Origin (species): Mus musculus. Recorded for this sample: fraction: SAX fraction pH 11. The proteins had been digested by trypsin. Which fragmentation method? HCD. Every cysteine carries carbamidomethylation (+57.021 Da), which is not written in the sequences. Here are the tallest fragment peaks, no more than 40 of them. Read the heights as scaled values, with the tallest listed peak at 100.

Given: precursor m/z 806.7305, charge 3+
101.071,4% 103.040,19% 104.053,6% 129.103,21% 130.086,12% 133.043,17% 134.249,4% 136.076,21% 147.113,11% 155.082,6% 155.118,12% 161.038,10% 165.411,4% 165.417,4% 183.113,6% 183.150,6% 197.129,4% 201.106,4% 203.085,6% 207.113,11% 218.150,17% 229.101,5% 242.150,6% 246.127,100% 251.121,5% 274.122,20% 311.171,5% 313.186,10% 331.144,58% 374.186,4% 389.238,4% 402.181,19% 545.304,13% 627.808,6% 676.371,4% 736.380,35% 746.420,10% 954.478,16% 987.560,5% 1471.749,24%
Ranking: {"CIGAIAMTEPGAGSDLQGVRTN(+0.98)AK": "85%", "anything else": "15%"}
Mods: deamidation on N22
Chemical formula: C99H168N30O36S2
Monoisotopic mass: 2417.1679 Da
Error: +0.7 ppm
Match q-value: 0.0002
Source protein: Long-chain specific acyl-CoA dehydrogenase, mitochondrial (Acadl, P51174)
Protein's organism: Mus musculus
Observed mass: 2417.170 Da
Residues the ladder does not order: C1-I2, I5-E9, P10-D15, L16-Q17, G18-N22
Explained peaks: 246.13 [a2]; 331.14 [b3]; 736.38 [y15^2]; 1471.75 [y15]; 129.10 [y1-H2O]; 274.12 [b2]; 402.18 [b4]; 133.04 [a1]; 218.15 [y2]; 130.09 [y1-NH3]; 147.11 [y1]; 746.42 [y7]; 313.19 [int. GAIA]; 104.05 [immonium M]; 155.08 [int. PG]; 242.15 [int. LQ]; 203.09 [int. AM]; 987.56 [y9]; 374.19 [a4]; 101.07 [immonium Q]